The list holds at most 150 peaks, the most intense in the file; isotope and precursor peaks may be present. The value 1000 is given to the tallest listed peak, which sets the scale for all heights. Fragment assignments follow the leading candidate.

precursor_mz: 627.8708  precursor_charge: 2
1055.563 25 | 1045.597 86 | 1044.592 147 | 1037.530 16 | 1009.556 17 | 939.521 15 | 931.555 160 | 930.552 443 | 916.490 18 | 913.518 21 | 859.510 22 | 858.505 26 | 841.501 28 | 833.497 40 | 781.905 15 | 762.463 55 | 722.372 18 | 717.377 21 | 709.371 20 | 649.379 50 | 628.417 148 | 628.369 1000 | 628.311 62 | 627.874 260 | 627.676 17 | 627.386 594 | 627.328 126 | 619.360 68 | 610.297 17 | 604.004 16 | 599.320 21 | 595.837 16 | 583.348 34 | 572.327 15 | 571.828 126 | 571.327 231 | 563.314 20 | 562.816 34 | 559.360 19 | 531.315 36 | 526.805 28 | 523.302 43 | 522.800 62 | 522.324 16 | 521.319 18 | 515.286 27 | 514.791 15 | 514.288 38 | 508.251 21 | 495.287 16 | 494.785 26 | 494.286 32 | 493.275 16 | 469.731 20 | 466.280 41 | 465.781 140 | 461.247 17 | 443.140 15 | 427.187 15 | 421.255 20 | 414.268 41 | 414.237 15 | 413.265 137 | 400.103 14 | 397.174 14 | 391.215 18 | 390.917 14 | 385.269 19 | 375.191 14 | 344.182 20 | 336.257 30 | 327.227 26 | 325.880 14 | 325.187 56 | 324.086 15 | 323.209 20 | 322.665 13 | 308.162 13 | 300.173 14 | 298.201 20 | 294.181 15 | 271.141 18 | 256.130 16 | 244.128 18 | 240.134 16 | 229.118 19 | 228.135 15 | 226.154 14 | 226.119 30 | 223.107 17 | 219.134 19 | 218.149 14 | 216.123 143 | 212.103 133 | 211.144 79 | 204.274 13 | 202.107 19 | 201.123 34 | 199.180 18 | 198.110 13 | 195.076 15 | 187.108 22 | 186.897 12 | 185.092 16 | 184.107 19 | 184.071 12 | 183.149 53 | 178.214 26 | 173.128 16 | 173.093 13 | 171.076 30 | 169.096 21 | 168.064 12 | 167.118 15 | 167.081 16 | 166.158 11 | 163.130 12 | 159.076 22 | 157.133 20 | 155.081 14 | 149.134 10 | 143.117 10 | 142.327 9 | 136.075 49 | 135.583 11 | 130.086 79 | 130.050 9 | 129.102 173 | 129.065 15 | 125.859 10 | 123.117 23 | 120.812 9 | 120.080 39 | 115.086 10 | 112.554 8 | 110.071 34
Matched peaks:
930.552	y8
627.874	precursor^2
571.327	y10^2
931.555	y8 iso1
1044.592	y9
465.781	y8^2
212.103	int PN
571.828	y10^2 iso1
1045.597	y9 iso1
211.144	b2
619.360	precursor-NH3^2
522.800	y9^2
325.187	b3
762.463	y6
183.149	a2
649.379	y5
523.302	y9^2 iso1
466.280	y8^2 iso1
833.497	y7
120.080	imm F
514.288	y9-NH3^2
583.348	b10^2
201.123	y2-NH3
562.816	y10-NH3^2
169.096	int PA
913.518	y8-NH3
563.314	y10-NH3^2 iso1
184.107	int PN-CO
521.319	y4
493.275	b5
572.327	y10^2 iso2
514.791	y9-NH3^2 iso1
218.149	y2
308.162	b3-NH3
Best match: LPNPALQRFKA, probability 0.99
Monoisotopic mass: 1253.7244 Da | Precursor mass error: +2.1 ppm | Matched intensity: 39% | Backbone bonds with an ion: 9 of 10 | Protein: Cytochrome P450 1A2 (CYP1A2, P05177) | Residues: 245-255 | Organism: Homo sapiens | Observed mass: 1253.727 Da | Stretches of unproven order: R8-F9

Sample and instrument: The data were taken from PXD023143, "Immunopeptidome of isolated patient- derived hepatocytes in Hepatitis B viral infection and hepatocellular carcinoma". Material from Homo sapiens was analysed. Sample details: extract: HLA-I bound peptides (immunoprecipitation). Measurement was carried out with no protease digestion. Data were collected with HCD fragmentation on Orbitrap Fusion Lumos.